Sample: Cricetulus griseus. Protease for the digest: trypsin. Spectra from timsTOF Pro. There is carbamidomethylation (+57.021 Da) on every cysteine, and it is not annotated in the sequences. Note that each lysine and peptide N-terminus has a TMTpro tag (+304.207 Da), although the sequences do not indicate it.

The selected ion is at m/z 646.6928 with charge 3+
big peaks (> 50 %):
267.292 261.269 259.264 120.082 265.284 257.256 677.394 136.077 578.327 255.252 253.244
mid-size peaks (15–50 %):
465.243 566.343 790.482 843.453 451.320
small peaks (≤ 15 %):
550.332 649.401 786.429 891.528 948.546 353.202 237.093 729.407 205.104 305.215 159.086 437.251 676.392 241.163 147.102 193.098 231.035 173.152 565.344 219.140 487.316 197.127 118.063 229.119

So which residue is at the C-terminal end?
It is lysine (K).

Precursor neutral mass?
By the relation M = (m/z − 1.00728) × 3, M is 1937.057 Da.

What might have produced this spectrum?
* CLVLTGFGGYDK (prob. 99%)

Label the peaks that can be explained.
451.320 y1
566.343 y2
729.407 y3
786.429 y4
843.453 y5
465.243 b1
578.327 b2
677.394 b3
790.482 b4
891.528 b5
948.546 b6
437.251 a1
550.332 a2
649.401 a3
120.082 immonium F
136.077 immonium Y
305.215 intact tag

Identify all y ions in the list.
y1, y2, y3, y4 and y5.

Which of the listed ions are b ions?
b1, b2, b3, b4, b5 and b6.